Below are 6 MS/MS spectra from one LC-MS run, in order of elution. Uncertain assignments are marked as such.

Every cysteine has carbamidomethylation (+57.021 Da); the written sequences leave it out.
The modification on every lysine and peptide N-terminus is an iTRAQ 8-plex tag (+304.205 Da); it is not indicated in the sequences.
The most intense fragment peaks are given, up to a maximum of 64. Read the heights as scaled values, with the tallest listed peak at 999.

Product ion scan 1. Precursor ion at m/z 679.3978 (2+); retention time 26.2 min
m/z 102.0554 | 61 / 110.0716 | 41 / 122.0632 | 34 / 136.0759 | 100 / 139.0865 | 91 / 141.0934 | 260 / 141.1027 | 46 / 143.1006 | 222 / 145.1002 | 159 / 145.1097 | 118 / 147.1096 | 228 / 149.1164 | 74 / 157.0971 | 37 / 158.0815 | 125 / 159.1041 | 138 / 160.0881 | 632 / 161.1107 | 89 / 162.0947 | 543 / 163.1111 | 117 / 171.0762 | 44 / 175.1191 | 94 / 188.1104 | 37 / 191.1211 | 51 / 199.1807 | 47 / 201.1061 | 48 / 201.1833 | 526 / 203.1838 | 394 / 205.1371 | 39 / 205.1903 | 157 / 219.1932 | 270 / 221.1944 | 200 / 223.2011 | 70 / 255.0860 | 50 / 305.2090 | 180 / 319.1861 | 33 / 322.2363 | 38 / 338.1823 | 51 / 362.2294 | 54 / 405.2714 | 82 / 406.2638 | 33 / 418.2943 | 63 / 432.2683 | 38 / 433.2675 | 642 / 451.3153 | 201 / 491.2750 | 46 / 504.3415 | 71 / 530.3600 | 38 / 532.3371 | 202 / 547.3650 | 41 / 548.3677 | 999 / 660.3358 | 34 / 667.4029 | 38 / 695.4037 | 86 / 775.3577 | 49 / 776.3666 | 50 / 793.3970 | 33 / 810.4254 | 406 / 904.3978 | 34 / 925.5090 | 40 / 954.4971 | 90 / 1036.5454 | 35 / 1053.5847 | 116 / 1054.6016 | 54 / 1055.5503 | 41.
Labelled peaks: no ion series assigned
Putative IDs: unknown

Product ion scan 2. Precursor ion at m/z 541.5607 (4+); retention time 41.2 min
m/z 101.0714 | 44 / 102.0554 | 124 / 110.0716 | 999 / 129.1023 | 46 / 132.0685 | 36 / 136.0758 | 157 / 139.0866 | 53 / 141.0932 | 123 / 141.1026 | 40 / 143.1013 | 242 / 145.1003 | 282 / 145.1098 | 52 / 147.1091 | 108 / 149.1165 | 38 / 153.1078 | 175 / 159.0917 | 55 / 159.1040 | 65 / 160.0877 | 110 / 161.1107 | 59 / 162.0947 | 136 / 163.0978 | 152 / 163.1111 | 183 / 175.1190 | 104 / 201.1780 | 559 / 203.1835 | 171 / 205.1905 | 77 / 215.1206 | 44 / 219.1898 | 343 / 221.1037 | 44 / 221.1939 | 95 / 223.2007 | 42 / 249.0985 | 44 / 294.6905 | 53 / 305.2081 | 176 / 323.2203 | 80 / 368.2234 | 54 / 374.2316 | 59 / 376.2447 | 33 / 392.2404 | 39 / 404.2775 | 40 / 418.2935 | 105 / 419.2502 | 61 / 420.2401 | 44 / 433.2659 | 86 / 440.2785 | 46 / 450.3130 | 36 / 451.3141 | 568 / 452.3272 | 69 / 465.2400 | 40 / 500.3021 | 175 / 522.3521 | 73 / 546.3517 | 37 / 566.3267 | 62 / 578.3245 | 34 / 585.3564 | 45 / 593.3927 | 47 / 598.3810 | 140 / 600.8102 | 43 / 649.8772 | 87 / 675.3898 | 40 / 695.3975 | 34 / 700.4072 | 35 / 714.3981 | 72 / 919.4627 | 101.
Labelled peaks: {"y1": 451.31, "y2": 598.38, "y3^2+": 368.22, "b3^2+": 500.30, "b5^2+": 585.36, "b6^2+": 649.88, "b7^2+": 714.40, "E immonium": 102.06, "H immonium": 110.07, "intact tag": 305.21}
Putative IDs:
1) FKDLGEEHFK at M+1 | very strong, 99%
Theoretical neutral mass: 2161.2300 Da
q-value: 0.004

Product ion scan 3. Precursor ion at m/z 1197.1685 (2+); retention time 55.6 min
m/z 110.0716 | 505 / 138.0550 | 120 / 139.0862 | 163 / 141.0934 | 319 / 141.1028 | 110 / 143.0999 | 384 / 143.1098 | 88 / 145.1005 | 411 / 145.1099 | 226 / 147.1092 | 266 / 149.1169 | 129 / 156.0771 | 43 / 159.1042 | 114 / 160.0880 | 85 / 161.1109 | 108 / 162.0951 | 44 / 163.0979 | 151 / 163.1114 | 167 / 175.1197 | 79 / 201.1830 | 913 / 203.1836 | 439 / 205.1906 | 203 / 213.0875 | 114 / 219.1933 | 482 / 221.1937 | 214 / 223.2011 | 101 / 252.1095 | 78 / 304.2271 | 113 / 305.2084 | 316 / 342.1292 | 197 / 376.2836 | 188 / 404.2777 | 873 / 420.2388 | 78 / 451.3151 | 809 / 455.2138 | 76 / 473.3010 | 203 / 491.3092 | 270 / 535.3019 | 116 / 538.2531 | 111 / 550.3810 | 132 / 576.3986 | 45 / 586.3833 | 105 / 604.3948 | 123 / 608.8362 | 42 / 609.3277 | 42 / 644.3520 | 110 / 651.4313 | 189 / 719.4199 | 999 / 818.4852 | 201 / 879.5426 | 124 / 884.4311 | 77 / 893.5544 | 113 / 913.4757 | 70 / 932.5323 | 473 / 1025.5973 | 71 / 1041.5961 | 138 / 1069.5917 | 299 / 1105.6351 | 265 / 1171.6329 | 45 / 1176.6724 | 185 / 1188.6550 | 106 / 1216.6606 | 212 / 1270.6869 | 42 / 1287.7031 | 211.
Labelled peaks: {"y1": 451.32, "y2": 550.38, "y3": 651.43, "y5": 893.55, "y7": 1105.64, "y8": 1176.67, "b1": 404.28, "b2": 491.31, "b3": 604.39, "b4": 719.42, "b5": 818.49, "b6": 932.53, "b7": 1069.59, "b8": 1216.66, "b8^2+": 608.84, "b9": 1287.70, "b9^2+": 644.35, "b2-H2O": 473.30, "b3-H2O": 586.38, "b14-NH3^2+": 913.48, "a1": 376.28, "a3": 576.40, "a7": 1041.60, "a8": 1188.66, "internal PD": 213.09, "internal NH": 252.11, "internal PDE": 342.13, "internal PDEL": 455.21, "H immonium": 110.07}
Putative IDs:
1) VSLDVNHFAPDELTVK at M+1 | very strong, 99%
Theoretical neutral mass: 2391.3259 Da
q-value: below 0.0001

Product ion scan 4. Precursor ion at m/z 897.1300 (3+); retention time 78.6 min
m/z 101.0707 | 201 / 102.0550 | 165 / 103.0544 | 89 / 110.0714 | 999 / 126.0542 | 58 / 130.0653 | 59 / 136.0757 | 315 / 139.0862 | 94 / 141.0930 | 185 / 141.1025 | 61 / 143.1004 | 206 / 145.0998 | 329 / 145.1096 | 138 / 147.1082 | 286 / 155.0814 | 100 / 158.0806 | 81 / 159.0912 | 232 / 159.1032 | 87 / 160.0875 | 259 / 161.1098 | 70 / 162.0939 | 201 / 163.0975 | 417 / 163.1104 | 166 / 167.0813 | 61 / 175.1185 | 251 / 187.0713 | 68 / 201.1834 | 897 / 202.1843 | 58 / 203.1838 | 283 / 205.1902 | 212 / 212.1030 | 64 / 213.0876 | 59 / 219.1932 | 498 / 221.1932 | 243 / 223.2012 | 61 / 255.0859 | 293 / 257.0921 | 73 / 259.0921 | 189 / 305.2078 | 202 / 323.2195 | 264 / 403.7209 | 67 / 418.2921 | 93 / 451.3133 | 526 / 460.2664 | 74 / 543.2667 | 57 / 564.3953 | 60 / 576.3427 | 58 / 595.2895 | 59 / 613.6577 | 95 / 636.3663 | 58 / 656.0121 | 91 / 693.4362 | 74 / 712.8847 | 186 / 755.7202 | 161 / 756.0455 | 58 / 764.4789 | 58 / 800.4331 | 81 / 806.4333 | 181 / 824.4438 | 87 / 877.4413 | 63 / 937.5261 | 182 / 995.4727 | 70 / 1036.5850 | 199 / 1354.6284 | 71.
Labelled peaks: {"y1": 175.12, "y5": 595.29, "y9": 995.47, "b3": 636.37, "b5": 824.44, "b6": 937.53, "b7": 1036.59, "b5-H2O": 806.43, "E immonium": 102.06}
Putative IDs:
1) MTVSTLVLGEGATEAEISMTSTR at M+1 | strong, 85%
Theoretical neutral mass: 2687.3664 Da
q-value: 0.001

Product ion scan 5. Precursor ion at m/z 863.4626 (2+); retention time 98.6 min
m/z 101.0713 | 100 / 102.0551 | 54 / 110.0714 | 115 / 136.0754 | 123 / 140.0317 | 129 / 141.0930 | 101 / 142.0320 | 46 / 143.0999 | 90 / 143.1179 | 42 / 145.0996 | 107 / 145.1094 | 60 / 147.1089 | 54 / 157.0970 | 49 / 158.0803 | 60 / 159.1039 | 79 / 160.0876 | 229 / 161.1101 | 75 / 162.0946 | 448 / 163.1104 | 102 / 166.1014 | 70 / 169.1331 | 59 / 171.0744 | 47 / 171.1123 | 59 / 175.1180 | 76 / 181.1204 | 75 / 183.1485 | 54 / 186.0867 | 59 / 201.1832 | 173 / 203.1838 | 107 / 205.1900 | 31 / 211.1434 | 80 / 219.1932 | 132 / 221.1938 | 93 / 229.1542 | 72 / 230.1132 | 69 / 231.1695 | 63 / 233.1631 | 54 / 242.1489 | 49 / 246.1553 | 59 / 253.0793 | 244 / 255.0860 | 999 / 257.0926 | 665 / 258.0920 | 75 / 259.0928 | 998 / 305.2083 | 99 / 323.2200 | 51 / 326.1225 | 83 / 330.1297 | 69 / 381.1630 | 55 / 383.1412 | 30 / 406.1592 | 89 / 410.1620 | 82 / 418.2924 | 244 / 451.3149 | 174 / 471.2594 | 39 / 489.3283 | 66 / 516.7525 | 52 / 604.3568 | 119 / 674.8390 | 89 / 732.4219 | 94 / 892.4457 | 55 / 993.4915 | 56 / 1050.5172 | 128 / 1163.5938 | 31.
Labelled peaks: {"y2": 231.17, "b1": 418.29, "b2": 489.33, "b3": 604.36, "b4": 732.42, "b5": 892.45, "b6": 993.49, "b7": 1050.52, "b8": 1163.59, "Q immonium": 101.07, "intact tag": 305.21}
Putative IDs:
1) LADQCTGLQGFLV | strong, 90%
Theoretical neutral mass: 1724.9074 Da
Precursor mass error: +1.9 ppm
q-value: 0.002
Peptide ends: one end was not made by the enzyme

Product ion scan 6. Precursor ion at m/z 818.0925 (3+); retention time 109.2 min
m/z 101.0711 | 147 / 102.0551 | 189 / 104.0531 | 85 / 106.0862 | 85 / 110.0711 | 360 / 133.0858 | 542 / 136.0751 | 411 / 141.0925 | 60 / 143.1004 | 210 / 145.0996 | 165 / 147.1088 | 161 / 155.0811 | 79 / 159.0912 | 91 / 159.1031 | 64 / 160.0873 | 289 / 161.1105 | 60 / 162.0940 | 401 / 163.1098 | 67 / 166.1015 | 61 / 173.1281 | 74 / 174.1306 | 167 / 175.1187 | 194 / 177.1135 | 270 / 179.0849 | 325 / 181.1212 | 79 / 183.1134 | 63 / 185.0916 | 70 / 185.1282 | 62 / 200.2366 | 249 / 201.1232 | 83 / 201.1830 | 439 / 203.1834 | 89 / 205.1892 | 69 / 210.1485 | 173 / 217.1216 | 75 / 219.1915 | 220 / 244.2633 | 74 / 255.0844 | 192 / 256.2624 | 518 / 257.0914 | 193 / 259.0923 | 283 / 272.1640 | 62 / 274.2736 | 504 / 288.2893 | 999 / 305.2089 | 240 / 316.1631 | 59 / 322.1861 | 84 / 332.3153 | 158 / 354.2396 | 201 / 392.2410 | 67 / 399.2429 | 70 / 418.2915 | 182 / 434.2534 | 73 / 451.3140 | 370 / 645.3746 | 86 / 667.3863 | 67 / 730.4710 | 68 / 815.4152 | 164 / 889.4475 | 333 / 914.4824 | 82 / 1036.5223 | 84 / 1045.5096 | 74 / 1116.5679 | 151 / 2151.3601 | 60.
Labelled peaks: {"y1": 175.12, "y2": 322.19, "y7": 815.42, "y8": 914.48, "y9": 1045.51, "y10": 1116.57, "b1": 392.24, "b4": 645.37, "b6": 889.45, "b7": 1036.52, "E immonium": 102.06, "M immonium": 104.05, "H immonium": 110.07, "intact tag": 305.21}
Putative IDs:
1) SGPVEDFVSLAMVGGHLEFR at M+1 | very strong, 98%
Theoretical neutral mass: 2450.2571 Da
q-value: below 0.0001

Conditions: Derived from Homo sapiens. The study looks for proteins that differ in uterosacral ligament connective tissue between women with pelvic organ prolapse and control women. Tissue from four prolapse patients and four controls was labelled with iTRAQ, and the labelled samples were pooled and analysed together; candidates were checked by western blot. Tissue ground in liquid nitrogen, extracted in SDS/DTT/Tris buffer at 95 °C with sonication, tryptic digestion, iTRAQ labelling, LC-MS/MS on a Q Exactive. The sample: material: uterosacral ligament connective tissue. Enzymatic digestion was performed using trypsin. Recorded on Q Exactive.